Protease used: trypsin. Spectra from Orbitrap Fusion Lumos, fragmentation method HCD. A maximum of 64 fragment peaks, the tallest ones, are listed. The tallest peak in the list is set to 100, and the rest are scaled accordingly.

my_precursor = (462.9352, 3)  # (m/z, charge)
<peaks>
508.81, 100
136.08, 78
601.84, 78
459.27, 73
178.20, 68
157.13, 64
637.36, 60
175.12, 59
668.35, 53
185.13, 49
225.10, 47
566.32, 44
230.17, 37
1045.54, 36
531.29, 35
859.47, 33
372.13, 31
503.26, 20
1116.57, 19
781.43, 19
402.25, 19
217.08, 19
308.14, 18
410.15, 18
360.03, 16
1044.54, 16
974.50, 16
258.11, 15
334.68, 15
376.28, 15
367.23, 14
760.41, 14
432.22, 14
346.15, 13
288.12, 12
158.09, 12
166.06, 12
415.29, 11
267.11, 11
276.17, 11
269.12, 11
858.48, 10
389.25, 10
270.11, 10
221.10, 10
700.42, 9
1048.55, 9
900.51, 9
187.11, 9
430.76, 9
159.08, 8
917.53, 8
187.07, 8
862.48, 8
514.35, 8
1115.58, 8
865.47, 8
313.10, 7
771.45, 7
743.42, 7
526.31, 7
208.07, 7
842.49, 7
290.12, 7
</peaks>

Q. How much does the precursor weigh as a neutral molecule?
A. The value is 1385.784 Da, the product of (m/z − 1.00728) and 3.

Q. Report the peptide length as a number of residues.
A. Length: 12 residues.

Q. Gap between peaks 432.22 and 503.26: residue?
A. The spacing of 71.04 matches alanine (A), whose residue mass is 71.04.

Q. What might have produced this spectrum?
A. LAADVGK[TMT6plex]AGAER, confident

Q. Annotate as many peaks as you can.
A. a2 (157.13) | y1-NH3 (158.09) | AD-CO internal (159.08) | y1 (175.12) | b2 (185.13) | AD internal (187.07) | whole tag (230.17) | AAD internal (258.11) | GK[TMT6plex] internal (415.29) | y6++ (430.76) | y4 (432.22) | y7++ (459.27) | y5 (503.26) | y8++ (508.81) | VGK[TMT6plex] internal (514.35) | y9++ (566.32) | y10++ (601.84) | y11++ (637.36) | y7-NH3 (900.51) | y7 (917.53)

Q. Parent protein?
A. ADP/ATP translocase 2 (Slc25a5, P51881), residues 141 to 152.

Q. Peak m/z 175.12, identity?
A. You are looking at y1 at m/z 175.12, which corresponds to the last residue (R), charge 1+.